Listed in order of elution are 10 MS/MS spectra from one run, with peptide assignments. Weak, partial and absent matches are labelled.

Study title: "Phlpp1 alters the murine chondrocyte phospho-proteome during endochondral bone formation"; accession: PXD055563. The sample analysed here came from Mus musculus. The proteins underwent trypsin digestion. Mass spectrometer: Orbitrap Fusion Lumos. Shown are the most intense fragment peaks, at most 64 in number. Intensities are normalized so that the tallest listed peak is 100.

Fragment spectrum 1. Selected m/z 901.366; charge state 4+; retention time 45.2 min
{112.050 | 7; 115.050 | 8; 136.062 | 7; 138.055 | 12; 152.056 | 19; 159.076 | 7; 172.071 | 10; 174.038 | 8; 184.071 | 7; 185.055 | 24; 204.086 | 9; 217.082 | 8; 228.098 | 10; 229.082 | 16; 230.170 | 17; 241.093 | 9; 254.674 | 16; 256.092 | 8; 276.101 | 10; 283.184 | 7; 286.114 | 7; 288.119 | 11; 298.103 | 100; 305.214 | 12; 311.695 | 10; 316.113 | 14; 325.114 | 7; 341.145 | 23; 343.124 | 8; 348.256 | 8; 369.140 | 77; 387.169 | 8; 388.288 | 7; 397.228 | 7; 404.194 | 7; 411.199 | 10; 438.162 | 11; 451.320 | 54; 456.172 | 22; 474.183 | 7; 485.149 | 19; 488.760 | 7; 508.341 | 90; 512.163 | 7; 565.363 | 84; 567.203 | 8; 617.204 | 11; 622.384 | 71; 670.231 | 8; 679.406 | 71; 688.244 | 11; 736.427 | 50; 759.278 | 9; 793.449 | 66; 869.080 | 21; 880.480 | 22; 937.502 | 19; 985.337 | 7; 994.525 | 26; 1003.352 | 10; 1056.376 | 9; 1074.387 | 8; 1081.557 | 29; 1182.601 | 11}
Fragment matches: int(GG) 115.050 | int(SA) 159.076 | int(GGG) 172.071 | int(SE) 217.082 | b2+ 229.082 | y2++ 254.674 | int(M[Oxidation]Q) 276.101 | y3++ 283.184 | a3+ 288.119 | b3-H2O+ 298.103 | intact tag 305.214 | y4++ 311.695 | b3+ 316.113 | b4-H2O+ 369.140 | int(PAAM[Oxidation]) 387.169 | y7++ 397.228 | y1+ 451.320 | b5-H2O+ 456.172 | b5+ 474.183 | y10-H2O++ 488.760 | y2+ 508.341 | y3+ 565.363 | y4+ 622.384 | y5+ 679.406 | y6+ 736.427 | y7+ 793.449 | y8+ 880.480 | y9+ 937.502 | y10+ 994.525 | b10-H3PO4+ 1003.352 | b11-H3PO4+ 1074.387 | y11+ 1081.557 | y12+ 1182.601
Ranked matches:
  [Acetyl]-ADSASES[Phospho]DTDAAGGGPAAM[Oxidation]QSSC[Carbamidomethyl]SATSGGSGGGGGGK[TMTpro] (prob. 40%)
  [Acetyl]-ADSASESDT[Phospho]DAAGGGPAAM[Oxidation]QSSC[Carbamidomethyl]SATSGGSGGGGGGK[TMTpro] (prob. 25%)
  [Acetyl]-ADSASESDTDAAGGGPAAM[Oxidation]QS[Phospho]SC[Carbamidomethyl]SATSGGSGGGGGGK[TMTpro] (prob. 10%)
  [Acetyl]-ADSASESDTDAAGGGPAAM[Oxidation]QSS[Phospho]C[Carbamidomethyl]SATSGGSGGGGGGK[TMTpro] (prob. 5%)
The doubt is over which residue is modified.

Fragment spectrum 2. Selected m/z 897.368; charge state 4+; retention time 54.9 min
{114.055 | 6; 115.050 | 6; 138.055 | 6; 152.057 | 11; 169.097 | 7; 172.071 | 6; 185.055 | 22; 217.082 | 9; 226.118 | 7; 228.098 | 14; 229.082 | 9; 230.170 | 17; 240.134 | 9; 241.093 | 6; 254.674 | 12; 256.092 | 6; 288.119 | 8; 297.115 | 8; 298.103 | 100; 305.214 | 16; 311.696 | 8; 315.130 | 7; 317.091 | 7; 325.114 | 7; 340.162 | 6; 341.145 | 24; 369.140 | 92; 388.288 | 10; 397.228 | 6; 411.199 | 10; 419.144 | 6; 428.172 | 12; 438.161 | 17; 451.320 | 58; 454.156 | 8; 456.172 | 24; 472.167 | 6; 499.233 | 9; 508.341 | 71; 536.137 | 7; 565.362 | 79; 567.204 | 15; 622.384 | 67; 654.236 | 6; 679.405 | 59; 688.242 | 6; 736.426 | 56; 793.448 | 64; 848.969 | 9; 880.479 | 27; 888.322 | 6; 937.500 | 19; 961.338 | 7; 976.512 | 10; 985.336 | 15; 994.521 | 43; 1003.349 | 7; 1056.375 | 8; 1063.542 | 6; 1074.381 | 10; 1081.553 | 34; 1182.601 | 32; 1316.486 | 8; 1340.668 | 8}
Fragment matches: b1+ 114.055 | int(GG) 115.050 | int(PA) 169.097 | int(GGG) 172.071 | int(SE) 217.082 | int(GPA) 226.118 | b2+ 229.082 | int(PAA) 240.134 | y2++ 254.674 | int(ASE) 288.119 | b3-H3PO4+ 298.103 | intact tag 305.214 | y4++ 311.696 | int(DAAG) 315.130 | b4-H3PO4+ 369.140 | y7++ 397.228 | y1+ 451.320 | b5-H3PO4+ 456.172 | int(PAAMQ) 499.233 | y2+ 508.341 | b5-H2O+ 536.137 | y3+ 565.362 | y4+ 622.384 | y5+ 679.405 | y6+ 736.426 | y7+ 793.448 | y8+ 880.479 | b9-H3PO4+ 888.322 | y9+ 937.500 | y10-H2O+ 976.512 | y10+ 994.521 | b10-H3PO4+ 1003.349 | y11-H2O+ 1063.542 | b11-H3PO4+ 1074.381 | y11+ 1081.553 | y12+ 1182.601 | b15-H3PO4+ 1316.486 | y14+ 1340.668
Ranked matches:
  [Acetyl]-ADS[Phospho]ASESDTDAAGGGPAAMQSSC[Carbamidomethyl]SATSGGSGGGGGGK[TMTpro] (prob. 95%)

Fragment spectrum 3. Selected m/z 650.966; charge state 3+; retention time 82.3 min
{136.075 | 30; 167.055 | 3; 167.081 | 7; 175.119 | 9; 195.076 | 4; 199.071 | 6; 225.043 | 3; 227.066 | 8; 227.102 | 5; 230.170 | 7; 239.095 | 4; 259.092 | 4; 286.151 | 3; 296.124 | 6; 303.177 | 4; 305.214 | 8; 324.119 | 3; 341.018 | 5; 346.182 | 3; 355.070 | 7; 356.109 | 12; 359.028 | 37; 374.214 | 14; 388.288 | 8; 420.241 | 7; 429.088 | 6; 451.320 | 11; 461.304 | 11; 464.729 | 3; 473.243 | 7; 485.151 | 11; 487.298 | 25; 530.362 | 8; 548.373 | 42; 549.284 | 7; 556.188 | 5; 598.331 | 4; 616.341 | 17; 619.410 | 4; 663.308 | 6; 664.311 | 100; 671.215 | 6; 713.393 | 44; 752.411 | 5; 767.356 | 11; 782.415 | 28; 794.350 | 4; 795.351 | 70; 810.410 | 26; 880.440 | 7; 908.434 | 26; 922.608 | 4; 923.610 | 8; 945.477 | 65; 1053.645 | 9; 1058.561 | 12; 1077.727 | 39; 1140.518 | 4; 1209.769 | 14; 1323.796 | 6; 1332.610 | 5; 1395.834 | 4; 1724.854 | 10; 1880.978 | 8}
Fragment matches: immonium Y 136.075 | y1+ 175.119 | int(PE) 227.102 | y2-NH3+ 286.151 | y2+ 303.177 | intact tag 305.214 | y3+ 374.214 | b1+ 420.241 | y8-H3PO4++ 473.243 | y4+ 487.298 | b2+ 549.284 | y5-H2O+ 598.331 | y5+ 616.341 | b3+ 664.311 | y6+ 713.393 | a4+ 767.356 | y7-H3PO4+ 782.415 | b4+ 795.351 | a5+ 880.440 | b5+ 908.434 | y8-H3PO4+ 945.477 | y9-H3PO4+ 1058.561 | b7-H3PO4+ 1140.518
Ranked matches:
  [TMTpro]-DEDMLYS[Phospho]PELAQR (prob. 99%)

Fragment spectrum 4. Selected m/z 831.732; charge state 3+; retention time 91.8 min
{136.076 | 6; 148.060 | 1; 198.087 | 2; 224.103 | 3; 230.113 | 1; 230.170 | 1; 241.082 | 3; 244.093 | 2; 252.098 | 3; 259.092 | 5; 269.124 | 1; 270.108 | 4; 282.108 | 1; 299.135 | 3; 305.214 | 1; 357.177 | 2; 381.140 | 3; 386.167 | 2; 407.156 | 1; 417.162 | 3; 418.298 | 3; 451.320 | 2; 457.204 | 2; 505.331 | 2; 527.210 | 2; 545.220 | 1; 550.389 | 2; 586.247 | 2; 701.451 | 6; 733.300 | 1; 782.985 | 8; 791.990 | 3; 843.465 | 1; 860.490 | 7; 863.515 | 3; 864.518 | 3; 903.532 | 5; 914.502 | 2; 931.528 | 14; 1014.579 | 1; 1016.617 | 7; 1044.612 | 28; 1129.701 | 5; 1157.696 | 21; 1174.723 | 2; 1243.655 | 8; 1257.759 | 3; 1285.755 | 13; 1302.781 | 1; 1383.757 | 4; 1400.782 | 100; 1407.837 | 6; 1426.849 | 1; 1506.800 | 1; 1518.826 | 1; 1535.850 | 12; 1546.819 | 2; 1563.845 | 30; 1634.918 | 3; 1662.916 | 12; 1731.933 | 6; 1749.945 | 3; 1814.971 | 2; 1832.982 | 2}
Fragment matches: immonium Y 136.076 | y1+ 148.060 | int(TQ) 230.113 | int(QD) 244.093 | y2-H2O+ 259.092 | intact tag 305.214 | int(LQD) 357.177 | int(QDY) 407.156 | y4-H3PO4+ 417.162 | y5-H3PO4+ 545.220 | y7-H3PO4+ 733.300 | b5-NH3+ 843.465 | b5+ 860.490 | a6+ 903.532 | b6-NH3+ 914.502 | b6+ 931.528 | a7+ 1016.617 | b7+ 1044.612 | a8+ 1129.701 | b8+ 1157.696 | a9+ 1257.759 | b9+ 1285.755 | b10-NH3+ 1383.757 | b10+ 1400.782 | a11+ 1535.850 | b11-NH3+ 1546.819 | b11+ 1563.845 | a12+ 1634.918 | b12+ 1662.916 | b13-H2O+ 1731.933 | b13+ 1749.945 | b14-H2O+ 1832.982
Ranked matches:
  [TMTpro]-RAEAQALLQDYVSTQS[Phospho]AEE (prob. 60%)
  [TMTpro]-RAEAQALLQDYVST[Phospho]QSAEE (prob. 20%)
  [TMTpro]-RAEAQALLQDYVS[Phospho]TQSAEE (prob. 15%)
The doubt is over which residue is modified.

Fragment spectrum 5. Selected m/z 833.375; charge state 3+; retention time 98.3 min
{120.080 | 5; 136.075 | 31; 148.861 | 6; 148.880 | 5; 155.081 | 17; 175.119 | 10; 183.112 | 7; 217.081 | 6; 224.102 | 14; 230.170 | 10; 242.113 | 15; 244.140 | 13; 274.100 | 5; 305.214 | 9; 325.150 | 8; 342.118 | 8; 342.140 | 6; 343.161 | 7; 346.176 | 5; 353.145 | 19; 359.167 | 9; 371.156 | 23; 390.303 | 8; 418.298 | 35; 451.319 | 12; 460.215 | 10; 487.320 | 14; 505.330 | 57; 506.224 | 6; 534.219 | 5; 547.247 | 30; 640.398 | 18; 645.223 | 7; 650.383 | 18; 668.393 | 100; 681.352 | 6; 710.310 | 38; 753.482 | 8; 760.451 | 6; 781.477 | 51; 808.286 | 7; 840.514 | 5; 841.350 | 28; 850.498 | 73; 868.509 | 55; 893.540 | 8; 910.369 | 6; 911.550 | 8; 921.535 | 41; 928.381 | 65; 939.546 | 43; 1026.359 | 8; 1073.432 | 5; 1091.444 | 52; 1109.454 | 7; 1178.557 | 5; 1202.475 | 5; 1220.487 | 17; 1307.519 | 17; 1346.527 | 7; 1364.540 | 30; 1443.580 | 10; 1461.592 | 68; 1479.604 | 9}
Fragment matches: immonium Y 136.075 | int(PG) 155.081 | y1+ 175.119 | int(SE) 217.081 | int(PGS-H2O) 224.102 | int(PGS) 242.113 | y2-H3PO4+ 244.140 | intact tag 305.214 | y2+ 342.118 | y3-H3PO4+ 359.167 | int(PGSE) 371.156 | a1+ 390.303 | b1+ 418.298 | y4-H3PO4+ 460.215 | b2-H2O+ 487.320 | b2+ 505.330 | int(PGSEY) 534.219 | y5-H3PO4+ 547.247 | a3+ 640.398 | y5+ 645.223 | b3-H2O+ 650.383 | b3+ 668.393 | y6-H3PO4+ 710.310 | a4+ 753.482 | b4+ 781.477 | y6+ 808.286 | a5+ 840.514 | y7-H3PO4+ 841.350 | b5-H2O+ 850.498 | b5+ 868.509 | a6+ 911.550 | b6-H2O+ 921.535 | y8-H3PO4+ 928.381 | b6+ 939.546 | y8+ 1026.359 | y9-H3PO4+ 1091.444 | y10-H3PO4+ 1220.487 | y11-H3PO4+ 1307.519 | y12-H3PO4+ 1364.540 | y13-H3PO4+ 1461.592
Ranked matches:
  [TMTpro]-LSYLSAPGSEYSMYSTDS[Phospho]R (prob. 99%)

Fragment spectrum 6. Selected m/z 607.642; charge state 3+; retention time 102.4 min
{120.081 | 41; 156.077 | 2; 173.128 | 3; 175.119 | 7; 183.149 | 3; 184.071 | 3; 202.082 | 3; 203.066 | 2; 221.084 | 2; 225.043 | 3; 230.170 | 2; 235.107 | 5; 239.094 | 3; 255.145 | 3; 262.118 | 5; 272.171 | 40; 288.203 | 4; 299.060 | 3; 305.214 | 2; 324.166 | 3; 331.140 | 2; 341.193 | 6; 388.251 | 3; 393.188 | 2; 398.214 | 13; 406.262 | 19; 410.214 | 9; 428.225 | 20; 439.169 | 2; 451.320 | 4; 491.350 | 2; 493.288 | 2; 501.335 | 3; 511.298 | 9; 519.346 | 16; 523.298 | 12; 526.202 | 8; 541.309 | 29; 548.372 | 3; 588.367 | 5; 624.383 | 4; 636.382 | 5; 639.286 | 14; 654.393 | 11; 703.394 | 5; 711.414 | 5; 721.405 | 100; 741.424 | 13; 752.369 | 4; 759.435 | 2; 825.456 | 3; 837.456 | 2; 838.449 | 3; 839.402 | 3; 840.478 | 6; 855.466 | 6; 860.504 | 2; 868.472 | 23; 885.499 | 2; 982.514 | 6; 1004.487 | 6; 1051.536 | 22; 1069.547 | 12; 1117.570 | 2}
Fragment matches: immonium F 120.081 | y1+ 175.119 | int(NS-H2O) 184.071 | int(NS) 202.082 | int(SD) 203.066 | y2-NH3+ 255.145 | int(FN) 262.118 | y2+ 272.171 | intact tag 305.214 | y3-H3PO4+ 341.193 | b1+ 406.262 | y4-H3PO4+ 428.225 | y3+ 439.169 | a2+ 491.350 | b2-H2O+ 501.335 | b2+ 519.346 | y4+ 526.202 | y5-H3PO4+ 541.309 | b3-H2O+ 588.367 | y5+ 639.286 | y6-H3PO4+ 654.393 | b4-H2O+ 703.394 | b4+ 721.405 | y7-H3PO4+ 741.424 | y6+ 752.369 | y7+ 839.402 | a5+ 840.478 | y8-H3PO4+ 855.466 | b5+ 868.472 | b6+ 982.514 | b7-H2O+ 1051.536 | b7+ 1069.547 | y10-H3PO4+ 1117.570
Ranked matches:
  [TMTpro]-TLSDFNSLISS[Phospho]PR (prob. 99%)

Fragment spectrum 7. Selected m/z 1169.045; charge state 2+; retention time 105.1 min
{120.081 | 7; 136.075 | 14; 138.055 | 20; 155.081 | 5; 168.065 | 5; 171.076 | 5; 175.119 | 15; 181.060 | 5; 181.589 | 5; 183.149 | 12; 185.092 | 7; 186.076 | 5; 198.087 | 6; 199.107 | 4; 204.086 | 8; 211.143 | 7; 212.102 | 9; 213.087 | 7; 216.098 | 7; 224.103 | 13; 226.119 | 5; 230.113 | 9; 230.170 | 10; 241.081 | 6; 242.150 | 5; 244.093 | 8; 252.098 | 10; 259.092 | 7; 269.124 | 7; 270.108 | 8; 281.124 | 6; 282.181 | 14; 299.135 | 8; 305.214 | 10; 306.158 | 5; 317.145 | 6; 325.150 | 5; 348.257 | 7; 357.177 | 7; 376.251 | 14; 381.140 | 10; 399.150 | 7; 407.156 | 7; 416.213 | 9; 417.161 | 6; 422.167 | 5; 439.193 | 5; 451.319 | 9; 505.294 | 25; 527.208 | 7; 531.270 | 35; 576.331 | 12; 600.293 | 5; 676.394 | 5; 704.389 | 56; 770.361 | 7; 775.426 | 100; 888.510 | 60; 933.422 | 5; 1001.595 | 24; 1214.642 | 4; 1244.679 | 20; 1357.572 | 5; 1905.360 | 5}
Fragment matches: immonium Y 136.075 | int(TQ-H2O) 212.102 | int(QD-CO) 216.098 | int(TQ) 230.113 | int(LQ) 242.150 | int(QD) 244.093 | y2-H2O+ 259.092 | int(STQ-H2O) 299.135 | intact tag 305.214 | int(STQ) 317.145 | a1+ 348.257 | int(LQD) 357.177 | b1+ 376.251 | int(QDY) 407.156 | int(VSTQ) 416.213 | y4-H3PO4+ 417.161 | b2+ 505.294 | b3+ 576.331 | a4+ 676.394 | b4+ 704.389 | b5+ 775.426 | b6+ 888.510 | b7+ 1001.595 | b9+ 1244.679
Ranked matches:
  [TMTpro]-AEAQALLQDYVSTQS[Phospho]AEE (prob. 40%)
  [TMTpro]-AEAQALLQDYVS[Phospho]TQSAEE (prob. 40%)
  [TMTpro]-AEAQALLQDYVST[Phospho]QSAEE (prob. 15%)
The doubt is over which residue is modified.

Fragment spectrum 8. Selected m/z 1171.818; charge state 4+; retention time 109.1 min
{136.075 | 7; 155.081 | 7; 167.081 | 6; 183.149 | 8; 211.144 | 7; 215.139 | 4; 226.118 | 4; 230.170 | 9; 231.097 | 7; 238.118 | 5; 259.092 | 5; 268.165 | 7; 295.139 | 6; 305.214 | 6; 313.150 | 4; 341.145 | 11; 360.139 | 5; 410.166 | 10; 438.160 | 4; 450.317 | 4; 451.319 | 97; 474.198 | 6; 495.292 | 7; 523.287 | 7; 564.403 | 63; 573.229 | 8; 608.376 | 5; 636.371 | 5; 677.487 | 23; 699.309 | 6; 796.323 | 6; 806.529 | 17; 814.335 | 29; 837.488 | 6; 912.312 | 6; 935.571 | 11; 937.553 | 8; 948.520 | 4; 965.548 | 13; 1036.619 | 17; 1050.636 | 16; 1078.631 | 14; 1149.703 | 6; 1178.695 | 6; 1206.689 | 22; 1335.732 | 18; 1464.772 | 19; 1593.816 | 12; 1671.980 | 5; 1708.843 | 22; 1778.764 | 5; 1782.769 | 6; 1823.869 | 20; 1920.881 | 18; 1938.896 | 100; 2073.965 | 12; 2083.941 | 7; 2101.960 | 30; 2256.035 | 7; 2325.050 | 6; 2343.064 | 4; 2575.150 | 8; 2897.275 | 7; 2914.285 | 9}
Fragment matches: immonium Y 136.075 | int(PG) 155.081 | int(PL-CO) 183.149 | int(PL) 211.144 | int(LT) 215.139 | int(PQ) 226.118 | int(TE) 231.097 | int(EE) 259.092 | int(GPL) 268.165 | intact tag 305.214 | int(PSAG) 313.150 | int(PQD) 341.145 | int(TEE) 360.139 | y1+ 451.319 | int(PSAGPL) 523.287 | y2+ 564.403 | y3+ 677.487 | y4+ 806.529 | b4+ 837.488 | y5+ 935.571 | a5+ 937.553 | b5-NH3+ 948.520 | b5+ 965.548 | y6+ 1036.619 | a6+ 1050.636 | b6+ 1078.631 | y7+ 1149.703 | a7+ 1178.695 | b7+ 1206.689 | b8+ 1335.732 | b9+ 1464.772 | b10+ 1593.816 | y13+ 1671.980 | b11+ 1708.843 | b12+ 1823.869 | b13-H2O+ 1920.881 | b13+ 1938.896 | a14+ 2073.965 | b14-H2O+ 2083.941 | b14+ 2101.960 | b16+ 2256.035 | b17-H2O+ 2325.050 | b17+ 2343.064 | b19-H3PO4+ 2575.150
Ranked matches:
  [TMTpro]-RTFQQIQEEEDDDYPGSYS[Phospho]PQDPSAGPLLTEELIK[TMTpro] (prob. 80%)
  [TMTpro]-RTFQQIQEEEDDDYPGS[Phospho]YSPQDPSAGPLLTEELIK[TMTpro] (prob. 15%)
The doubt is over which residue is modified.

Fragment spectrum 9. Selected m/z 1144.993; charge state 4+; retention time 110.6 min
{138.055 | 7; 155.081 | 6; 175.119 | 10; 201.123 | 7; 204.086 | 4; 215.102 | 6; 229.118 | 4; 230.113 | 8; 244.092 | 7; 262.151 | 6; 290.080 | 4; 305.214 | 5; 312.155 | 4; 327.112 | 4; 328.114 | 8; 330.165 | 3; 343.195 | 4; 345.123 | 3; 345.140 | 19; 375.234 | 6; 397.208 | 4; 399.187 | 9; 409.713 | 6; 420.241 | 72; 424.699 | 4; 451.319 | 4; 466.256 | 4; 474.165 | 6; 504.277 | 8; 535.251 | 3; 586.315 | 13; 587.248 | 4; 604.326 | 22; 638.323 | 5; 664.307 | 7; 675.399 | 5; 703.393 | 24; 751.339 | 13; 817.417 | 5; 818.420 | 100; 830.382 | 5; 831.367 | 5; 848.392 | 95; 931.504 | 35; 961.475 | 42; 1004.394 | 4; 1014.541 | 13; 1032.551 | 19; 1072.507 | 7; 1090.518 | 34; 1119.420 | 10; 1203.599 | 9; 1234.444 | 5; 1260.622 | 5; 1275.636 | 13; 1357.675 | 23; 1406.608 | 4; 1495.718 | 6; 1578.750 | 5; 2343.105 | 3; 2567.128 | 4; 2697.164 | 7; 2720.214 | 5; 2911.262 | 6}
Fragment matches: int(PG) 155.081 | y1+ 175.119 | int(LS) 201.123 | int(VD) 215.102 | int(DI) 229.118 | int(TQ) 230.113 | int(QD) 244.092 | y2+ 262.151 | int(C[Carbamidomethyl]E) 290.080 | intact tag 305.214 | int(DIT-H2O) 312.155 | int(PSC[Carbamidomethyl]-H2O) 327.112 | int(DIT) 330.165 | int(ITQ) 343.195 | int(PSC[Carbamidomethyl]) 345.123 | int(TQD) 345.140 | y3+ 375.234 | int(PGLE) 397.208 | int(PSVD) 399.187 | b1+ 420.241 | y7++ 424.699 | int(PSC[Carbamidomethyl]E) 474.165 | y4+ 504.277 | b3-H2O+ 586.315 | int(PSC[Carbamidomethyl]EL) 587.248 | b3+ 604.326 | y5+ 664.307 | a4+ 675.399 | b4+ 703.393 | y6+ 751.339 | b5+ 818.420 | y7-H2O+ 830.382 | y7-NH3+ 831.367 | y7+ 848.392 | b6+ 931.504 | y8+ 961.475 | b7-H2O+ 1014.541 | b7+ 1032.551 | y9-H2O+ 1072.507 | y9+ 1090.518 | y10+ 1203.599 | y11+ 1260.622 | b9+ 1275.636 | y12+ 1357.675
Ranked matches:
  [TMTpro]-DPSVDITQDLVDESEEERFDDM[Oxidation]S[Phospho]S[Phospho]PGLELPSC[Carbamidomethyl]ELSR (prob. 50%)
  [TMTpro]-DPSVDITQDLVDES[Phospho]EEERFDDM[Oxidation]SS[Phospho]PGLELPSC[Carbamidomethyl]ELSR (prob. 35%)
  [TMTpro]-DPSVDITQDLVDES[Phospho]EEERFDDM[Oxidation]S[Phospho]SPGLELPSC[Carbamidomethyl]ELSR (prob. 10%)
The doubt is over which residue is modified.

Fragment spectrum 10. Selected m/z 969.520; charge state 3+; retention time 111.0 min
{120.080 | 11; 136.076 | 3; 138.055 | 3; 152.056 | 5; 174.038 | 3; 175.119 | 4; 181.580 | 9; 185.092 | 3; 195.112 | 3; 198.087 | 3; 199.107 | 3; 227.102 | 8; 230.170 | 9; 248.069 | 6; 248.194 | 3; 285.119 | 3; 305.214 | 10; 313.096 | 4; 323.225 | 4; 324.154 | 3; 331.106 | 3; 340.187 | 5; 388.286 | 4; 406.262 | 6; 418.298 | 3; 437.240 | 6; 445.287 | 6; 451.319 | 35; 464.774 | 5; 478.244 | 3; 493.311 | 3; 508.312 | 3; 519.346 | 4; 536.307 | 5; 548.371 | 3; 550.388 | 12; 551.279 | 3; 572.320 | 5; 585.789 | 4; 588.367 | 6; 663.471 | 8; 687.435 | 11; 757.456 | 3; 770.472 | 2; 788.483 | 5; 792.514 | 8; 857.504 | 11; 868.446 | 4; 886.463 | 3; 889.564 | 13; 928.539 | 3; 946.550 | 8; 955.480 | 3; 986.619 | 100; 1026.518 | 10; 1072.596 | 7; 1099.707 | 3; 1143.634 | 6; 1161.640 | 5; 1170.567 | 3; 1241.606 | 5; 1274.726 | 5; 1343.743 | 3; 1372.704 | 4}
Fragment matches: int(PP) 195.112 | int(PE-CO) 199.107 | int(PE) 227.102 | int(SC[Carbamidomethyl]) 248.069 | intact tag 305.214 | int(PPE) 324.154 | int(PEL) 340.187 | b1+ 406.262 | int(IPPE) 437.240 | y5++ 445.287 | y1+ 451.319 | b2+ 519.346 | int(PPELV) 536.307 | y2+ 550.388 | b3-H3PO4+ 588.367 | y3+ 663.471 | b4-H3PO4+ 687.435 | b5-H3PO4+ 788.483 | y4+ 792.514 | b5-H2O+ 868.446 | b5+ 886.463 | y5+ 889.564 | b7-H3PO4+ 946.550 | b6-H2O+ 955.480 | y6+ 986.619 | b7-H2O+ 1026.518 | y7+ 1099.707 | b10-H3PO4+ 1161.640 | b9-H2O+ 1170.567 | b10-H2O+ 1241.606 | b11-H3PO4+ 1274.726 | b11+ 1372.704
Ranked matches:
  [TMTpro]-TLS[Phospho]VTSAGSALSC[Carbamidomethyl]STIPPELVK[TMTpro] (prob. 98%)